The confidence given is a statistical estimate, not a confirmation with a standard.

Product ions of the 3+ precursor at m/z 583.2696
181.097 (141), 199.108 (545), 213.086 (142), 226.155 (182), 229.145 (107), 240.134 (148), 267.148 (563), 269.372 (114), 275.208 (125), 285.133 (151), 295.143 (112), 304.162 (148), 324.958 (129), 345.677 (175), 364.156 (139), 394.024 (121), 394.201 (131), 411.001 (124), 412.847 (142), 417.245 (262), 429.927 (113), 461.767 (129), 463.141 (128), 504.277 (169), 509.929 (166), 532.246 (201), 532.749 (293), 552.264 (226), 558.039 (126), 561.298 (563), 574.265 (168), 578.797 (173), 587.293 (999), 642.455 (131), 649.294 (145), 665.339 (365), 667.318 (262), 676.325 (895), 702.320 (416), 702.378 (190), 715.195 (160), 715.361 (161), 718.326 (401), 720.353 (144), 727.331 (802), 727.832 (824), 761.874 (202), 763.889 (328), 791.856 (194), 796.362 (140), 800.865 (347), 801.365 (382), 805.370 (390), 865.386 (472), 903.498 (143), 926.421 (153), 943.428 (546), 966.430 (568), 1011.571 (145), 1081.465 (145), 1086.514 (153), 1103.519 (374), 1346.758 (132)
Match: FFTRDFEEN[Deamidated]GSLER [very strong, 99%]
Calculated mass: 1746.7849 Da | Error: +1.2 ppm | Matched intensity: 41% | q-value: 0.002 | Protein match: Vacuolar proton pump subunit B (CTHT_0005300, G0RY39) | Organism: Chaetomium thermophilum | Neutral mass: 1746.787 Da | Order not shown by the fragments: T3-D5, F6-E7, E13-R14
Labelled peaks: y6 (676.325) | y12^2 iso1 (727.832) | y12^2 (727.331) | a2 (267.148) | y5 (561.298) | b7 (943.428) | y12-H2O^2 (718.326) | y7 (805.370) | y13^2 iso1 (801.365) | y13^2 (800.865) | b5 (667.318) | y3 (417.245) | y13-H2O^2 (791.856) | y4 (504.277) | y2 (304.162) | b2 (295.143)

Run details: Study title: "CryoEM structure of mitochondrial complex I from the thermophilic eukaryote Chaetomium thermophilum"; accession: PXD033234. The biological material was derived from Thermochaetoides thermophila. Conditions of this sample: material: purified mitochondrial complex I. Cleaved with trypsin. MS/MS on Orbitrap Fusion Lumos, fragmentation by HCD.